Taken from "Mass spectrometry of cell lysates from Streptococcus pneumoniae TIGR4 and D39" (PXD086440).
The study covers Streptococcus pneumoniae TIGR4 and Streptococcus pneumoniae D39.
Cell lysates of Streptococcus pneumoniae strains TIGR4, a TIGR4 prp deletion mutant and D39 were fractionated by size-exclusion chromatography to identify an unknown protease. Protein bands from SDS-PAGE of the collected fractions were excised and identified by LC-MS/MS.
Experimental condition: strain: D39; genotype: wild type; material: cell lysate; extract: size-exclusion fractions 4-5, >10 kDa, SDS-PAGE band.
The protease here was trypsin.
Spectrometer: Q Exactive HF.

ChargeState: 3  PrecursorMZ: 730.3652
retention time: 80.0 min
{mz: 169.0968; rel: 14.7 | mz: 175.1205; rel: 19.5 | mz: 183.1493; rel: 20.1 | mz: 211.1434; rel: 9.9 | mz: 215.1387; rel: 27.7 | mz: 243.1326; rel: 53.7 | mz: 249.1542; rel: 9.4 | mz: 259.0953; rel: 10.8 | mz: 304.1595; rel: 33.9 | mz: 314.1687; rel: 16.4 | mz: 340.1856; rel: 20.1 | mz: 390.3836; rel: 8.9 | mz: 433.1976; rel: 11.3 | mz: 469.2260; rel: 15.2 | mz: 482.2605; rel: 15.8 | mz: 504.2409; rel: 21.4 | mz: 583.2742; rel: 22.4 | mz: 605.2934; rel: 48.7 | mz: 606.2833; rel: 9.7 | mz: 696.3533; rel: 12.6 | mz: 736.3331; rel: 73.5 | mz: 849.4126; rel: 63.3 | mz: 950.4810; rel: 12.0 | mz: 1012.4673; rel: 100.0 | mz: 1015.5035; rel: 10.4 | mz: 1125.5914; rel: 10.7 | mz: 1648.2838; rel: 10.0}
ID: IEAPAPIEENIYIMTAEER
Confidence: 99%
Modifications: none; Molecular formula: C96H153N23O33S; Calculated monoisotopic mass: 2188.0722 Da; Mass error: +0.7 ppm; Share of listed intensity explained: 90%; Bond coverage: 12 of 18; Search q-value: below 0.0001; Neutral mass: 2188.074 Da; Stretches of unproven order: I1-E2, P4-A5, P6-E9, N10-I11
Fragment assignments: 169.0968 is int AP, 175.1205 is y1, 183.1493 is int PI-CO, 211.1434 is int PI, 215.1387 is a2, 243.1326 is b2, 304.1595 is y2, 314.1687 is b3, 340.1856 is int PIE, 433.1976 is y3, 469.2260 is int PIEE, 482.2605 is b5, 504.2409 is y4, 583.2742 is int PIEEN, 605.2934 is y5, 696.3533 is int PIEENI, 736.3331 is y6, 849.4126 is y7, 950.4810 is b9, 1012.4673 is y8